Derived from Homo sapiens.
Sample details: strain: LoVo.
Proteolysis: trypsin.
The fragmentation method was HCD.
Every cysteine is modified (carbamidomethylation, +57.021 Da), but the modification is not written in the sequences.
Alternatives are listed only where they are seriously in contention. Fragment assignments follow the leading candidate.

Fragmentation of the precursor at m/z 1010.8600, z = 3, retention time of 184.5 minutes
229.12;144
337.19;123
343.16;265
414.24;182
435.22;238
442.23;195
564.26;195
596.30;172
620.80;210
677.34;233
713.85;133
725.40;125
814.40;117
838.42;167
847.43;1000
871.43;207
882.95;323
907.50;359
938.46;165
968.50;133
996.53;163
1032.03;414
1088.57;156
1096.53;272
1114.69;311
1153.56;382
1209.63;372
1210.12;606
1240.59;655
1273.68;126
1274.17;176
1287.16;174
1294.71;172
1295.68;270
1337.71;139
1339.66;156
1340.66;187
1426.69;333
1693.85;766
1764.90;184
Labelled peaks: y5 = 435.22, y6 = 564.26, y7 = 677.34, y8 = 814.40, y9 = 871.43, y11 = 1096.53, y12 = 1153.56, y13 = 1240.59, y13^2 = 620.80, y14 = 1339.66, y15 = 1426.69, y15^2 = 713.85, y18 = 1693.85, y18^2 = 847.43, y19 = 1764.90, y19^2 = 882.95, y22^2 = 1032.03, y23^2 = 1088.57, y26^2 = 1209.63, b2 = 229.12, b4 = 343.16, b5 = 442.23, b10 = 968.50, b14 = 1337.71, y20-NH3^2 = 938.46, b6-NH3 = 596.30, a5 = 414.24, y26^2+i = 1210.12, y14+i = 1340.66
What it could be:
1. VEGGVK[Carbamyl]GGQIGLQAPGLSVSGPQGHLESGSGK (more likely than not)
2. [Carbamyl]-VEGGVKGGQIGLQAPGLSVSGPQGHLESGSGK (less likely)
Same sequence; the site is what is uncertain.
Protein match: Neuroblast differentiation-associated protein AHNAK (AHNAK, Q09666)
Protein positions: 5624-5655